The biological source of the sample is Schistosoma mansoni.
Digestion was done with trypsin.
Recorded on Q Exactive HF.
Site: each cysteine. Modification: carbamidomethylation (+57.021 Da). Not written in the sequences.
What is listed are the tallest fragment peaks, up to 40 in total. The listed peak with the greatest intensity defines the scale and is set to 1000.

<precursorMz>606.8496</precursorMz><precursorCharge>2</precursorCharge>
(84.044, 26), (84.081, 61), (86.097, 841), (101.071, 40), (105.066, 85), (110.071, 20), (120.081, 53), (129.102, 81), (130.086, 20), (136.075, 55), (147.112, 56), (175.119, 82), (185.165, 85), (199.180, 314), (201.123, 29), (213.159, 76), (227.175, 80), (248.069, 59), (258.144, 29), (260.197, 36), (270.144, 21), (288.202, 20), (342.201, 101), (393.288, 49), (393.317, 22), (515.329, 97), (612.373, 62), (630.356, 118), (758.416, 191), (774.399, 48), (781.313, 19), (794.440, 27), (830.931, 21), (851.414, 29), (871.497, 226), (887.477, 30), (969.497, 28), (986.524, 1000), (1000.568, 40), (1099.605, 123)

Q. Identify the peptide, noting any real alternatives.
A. IIDLQDQVIR, very high

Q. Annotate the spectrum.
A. 986.524 -> y8, 86.097 -> imm L/I, 199.180 -> a2, 871.497 -> y7, 758.416 -> y6, 1099.605 -> y9, 630.356 -> y5, 342.201 -> b3, 515.329 -> y4, 185.165 -> int. VI-CO, 175.119 -> y1, 227.175 -> b2, 213.159 -> int. VI, 101.071 -> imm Q, 969.497 -> y8-NH3, 84.044 -> imm Q-NH3, 288.202 -> y2

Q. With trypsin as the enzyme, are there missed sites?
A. There are none.

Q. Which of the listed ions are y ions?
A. y1, y2, y4, y5, y6, y7, y8 and y9.

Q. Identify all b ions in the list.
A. b2 and b3.

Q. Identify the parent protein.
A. FYVE-type domain-containing protein (A0A3Q0KKX5), residues 614 to 623 (not unique: other genes encoding it, 1).